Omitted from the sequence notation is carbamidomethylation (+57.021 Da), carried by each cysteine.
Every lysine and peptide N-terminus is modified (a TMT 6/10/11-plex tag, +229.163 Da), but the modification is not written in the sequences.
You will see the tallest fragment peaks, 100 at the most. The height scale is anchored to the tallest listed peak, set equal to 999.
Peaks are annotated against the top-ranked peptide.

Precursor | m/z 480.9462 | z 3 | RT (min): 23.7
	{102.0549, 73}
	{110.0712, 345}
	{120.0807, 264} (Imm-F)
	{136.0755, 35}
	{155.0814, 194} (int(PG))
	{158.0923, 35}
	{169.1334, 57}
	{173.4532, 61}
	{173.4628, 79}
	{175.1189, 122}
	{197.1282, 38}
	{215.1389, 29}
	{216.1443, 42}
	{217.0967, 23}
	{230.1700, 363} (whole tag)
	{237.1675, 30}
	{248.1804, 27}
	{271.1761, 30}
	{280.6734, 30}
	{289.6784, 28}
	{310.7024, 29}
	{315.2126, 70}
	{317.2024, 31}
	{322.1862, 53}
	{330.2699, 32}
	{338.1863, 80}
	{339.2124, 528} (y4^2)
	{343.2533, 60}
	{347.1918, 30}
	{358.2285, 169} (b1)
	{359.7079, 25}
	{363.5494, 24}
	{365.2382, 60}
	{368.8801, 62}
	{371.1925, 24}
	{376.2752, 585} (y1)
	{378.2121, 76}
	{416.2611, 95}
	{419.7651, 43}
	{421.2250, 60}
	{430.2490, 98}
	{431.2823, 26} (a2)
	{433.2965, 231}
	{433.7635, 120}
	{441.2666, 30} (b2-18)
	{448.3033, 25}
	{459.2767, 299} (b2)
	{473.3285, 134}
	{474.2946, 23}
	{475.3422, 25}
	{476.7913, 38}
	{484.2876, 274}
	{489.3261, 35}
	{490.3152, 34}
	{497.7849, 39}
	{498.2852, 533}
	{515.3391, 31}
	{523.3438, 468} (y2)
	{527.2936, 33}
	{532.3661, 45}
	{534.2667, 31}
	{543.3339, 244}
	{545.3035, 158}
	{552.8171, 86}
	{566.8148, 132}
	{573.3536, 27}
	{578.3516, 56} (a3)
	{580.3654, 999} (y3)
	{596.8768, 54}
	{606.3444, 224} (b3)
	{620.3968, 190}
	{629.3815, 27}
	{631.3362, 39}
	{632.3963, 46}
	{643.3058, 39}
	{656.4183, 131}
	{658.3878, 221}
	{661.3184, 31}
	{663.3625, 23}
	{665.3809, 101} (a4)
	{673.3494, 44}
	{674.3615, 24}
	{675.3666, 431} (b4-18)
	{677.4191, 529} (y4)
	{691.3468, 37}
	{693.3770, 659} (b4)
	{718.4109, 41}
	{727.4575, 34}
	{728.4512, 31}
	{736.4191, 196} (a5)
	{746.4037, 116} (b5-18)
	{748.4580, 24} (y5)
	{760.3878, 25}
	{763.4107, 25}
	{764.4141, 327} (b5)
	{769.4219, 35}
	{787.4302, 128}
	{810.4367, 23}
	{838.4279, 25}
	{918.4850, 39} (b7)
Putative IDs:
  QTFSAPGFK (99%)
PTMs: only the fixed ones
Chemical formula: C62[13C]8H107N13[15N]2O17
Precursor error: -0.7 ppm
Matched intensity: 54%
Protein: Autophagy-related protein 16-1 (ATG16L1, Q676U5)
Protein's organism: Homo sapiens
Observed mass: 1439.817 Da

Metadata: Material from Homo sapiens was analysed. Experimental condition: material: sperm from semen; clinical group: normal. The digesting enzyme was trypsin. Instrument: Orbitrap Fusion; fragmentation: HCD.